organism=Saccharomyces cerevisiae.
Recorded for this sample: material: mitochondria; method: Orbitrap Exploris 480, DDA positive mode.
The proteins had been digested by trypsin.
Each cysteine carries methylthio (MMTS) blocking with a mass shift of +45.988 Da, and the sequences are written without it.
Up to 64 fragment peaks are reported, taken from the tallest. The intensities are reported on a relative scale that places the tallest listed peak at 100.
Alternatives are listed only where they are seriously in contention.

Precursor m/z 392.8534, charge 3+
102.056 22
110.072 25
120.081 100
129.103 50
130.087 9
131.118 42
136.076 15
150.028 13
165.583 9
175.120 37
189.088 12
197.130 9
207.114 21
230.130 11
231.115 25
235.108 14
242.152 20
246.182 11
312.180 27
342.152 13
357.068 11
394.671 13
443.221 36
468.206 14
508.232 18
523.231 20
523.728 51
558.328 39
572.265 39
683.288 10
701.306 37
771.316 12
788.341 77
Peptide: LQFSEEMHR
Confidence: 99%
Mods: none; Molecular formula: C50H77N15O16S; Theoretical neutral mass: 1175.5393 Da; Error: -0.8 ppm; From protein: Exocyst complex component SEC8 (SEC8, P32855); Location: 997-1005; Organism: Saccharomyces cerevisiae; Measured neutral mass: 1175.538 Da; Order taken from the database: L1-Q2
Marked peaks: 175.120 y1; 312.180 y2; 443.221 y3; 572.265 y4; 701.306 y5; 788.341 y6; 394.671 y6^2; 468.206 y7^2; 242.152 b2; 342.152 y5-18^2; 771.316 y6-17; 523.231 y8-18^2; 523.728 y8-17^2; 207.114 int(FS-28); 235.108 int(FS); 102.056 immonium E; 110.072 immonium H; 120.081 immonium F